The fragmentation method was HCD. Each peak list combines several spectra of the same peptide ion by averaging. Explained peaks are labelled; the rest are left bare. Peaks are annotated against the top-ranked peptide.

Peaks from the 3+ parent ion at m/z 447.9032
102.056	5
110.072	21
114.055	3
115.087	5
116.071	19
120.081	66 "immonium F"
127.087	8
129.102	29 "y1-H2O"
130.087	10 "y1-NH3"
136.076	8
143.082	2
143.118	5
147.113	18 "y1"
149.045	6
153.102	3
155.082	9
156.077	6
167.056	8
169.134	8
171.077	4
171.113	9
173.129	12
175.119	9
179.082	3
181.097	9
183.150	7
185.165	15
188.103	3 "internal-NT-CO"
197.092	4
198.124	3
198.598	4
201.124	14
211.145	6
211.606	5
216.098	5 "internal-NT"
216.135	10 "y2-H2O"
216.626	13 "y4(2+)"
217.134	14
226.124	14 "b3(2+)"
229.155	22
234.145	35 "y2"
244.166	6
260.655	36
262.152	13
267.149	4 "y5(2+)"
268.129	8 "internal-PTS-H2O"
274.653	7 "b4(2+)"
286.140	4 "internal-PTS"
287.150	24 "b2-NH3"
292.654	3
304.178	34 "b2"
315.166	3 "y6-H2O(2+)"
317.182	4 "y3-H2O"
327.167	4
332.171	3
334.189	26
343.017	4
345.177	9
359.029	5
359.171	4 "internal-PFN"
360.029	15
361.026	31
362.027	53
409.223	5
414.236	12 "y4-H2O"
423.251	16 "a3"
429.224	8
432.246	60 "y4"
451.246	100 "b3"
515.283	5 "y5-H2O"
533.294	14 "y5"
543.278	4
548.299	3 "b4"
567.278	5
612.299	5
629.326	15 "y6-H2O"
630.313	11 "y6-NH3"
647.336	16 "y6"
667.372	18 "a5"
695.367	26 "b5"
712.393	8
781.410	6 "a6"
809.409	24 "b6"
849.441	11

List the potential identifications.
FRFPFNTPTSK - near certain

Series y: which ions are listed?
y1, y2, y4, y5 and y6.

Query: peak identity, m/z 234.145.
m/z 234.145 is identified as y2, representing the last 2 residues (SK), charge 1+.

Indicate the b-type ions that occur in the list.
b2, b3, b4, b5 and b6.

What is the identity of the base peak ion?
Ion b3 is the peak at m/z 451.246: the first 3 residues (FRF), charge 1+.